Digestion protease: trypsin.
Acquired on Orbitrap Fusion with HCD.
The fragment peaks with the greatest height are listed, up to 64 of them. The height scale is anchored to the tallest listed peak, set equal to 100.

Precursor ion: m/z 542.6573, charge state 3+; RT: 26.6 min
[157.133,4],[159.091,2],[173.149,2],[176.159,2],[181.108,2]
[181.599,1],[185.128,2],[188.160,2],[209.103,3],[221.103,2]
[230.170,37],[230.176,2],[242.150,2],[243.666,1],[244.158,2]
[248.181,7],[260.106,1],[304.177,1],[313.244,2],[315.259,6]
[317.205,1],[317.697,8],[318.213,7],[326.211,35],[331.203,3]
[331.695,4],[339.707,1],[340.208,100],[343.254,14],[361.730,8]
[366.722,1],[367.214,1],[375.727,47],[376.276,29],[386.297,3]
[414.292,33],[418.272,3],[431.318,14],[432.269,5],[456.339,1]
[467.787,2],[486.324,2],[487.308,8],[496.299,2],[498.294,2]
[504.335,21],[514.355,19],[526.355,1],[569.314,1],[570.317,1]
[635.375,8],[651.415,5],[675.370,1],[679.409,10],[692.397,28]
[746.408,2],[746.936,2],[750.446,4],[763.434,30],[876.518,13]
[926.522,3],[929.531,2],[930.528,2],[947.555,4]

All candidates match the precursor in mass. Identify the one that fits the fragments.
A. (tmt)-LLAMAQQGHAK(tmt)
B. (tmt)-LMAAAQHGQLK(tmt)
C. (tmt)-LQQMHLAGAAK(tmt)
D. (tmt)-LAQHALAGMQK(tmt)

D, sequence (tmt)-LAQHALAGMQK(tmt). A count of matched b and y ions gives 3 for A, 3 for B, 2 for C and 16 for D.

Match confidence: 99%
What each peak is:
mz,ion
340.208,b4²⁺
375.727,b5²⁺
230.170,cleaved tag
414.292,b2
763.434,y5
376.276,y1
692.397,y4
504.335,y2
514.355,a3
343.254,b1
876.518,y6
679.409,b4
635.375,y3
487.308,y2-NH3
315.259,a1
432.269,b6²⁺
651.415,a4
750.446,b5
157.133,int(AL-CO)
331.695,b4-NH3²⁺
947.555,y7
209.103,int(HA)
331.203,b4-H2O²⁺
386.297,a2
930.528,y7-NH3
242.150,int(LAG)
467.787,b7²⁺
496.299,b8²⁺
185.128,int(AL)
746.408,y5-NH3
181.108,int(HA-CO)
244.158,y2-NH3²⁺
486.324,y2-H2O
675.370,y4-NH3
366.722,b5-H2O²⁺
367.214,b5-NH3²⁺
260.106,int(MQ)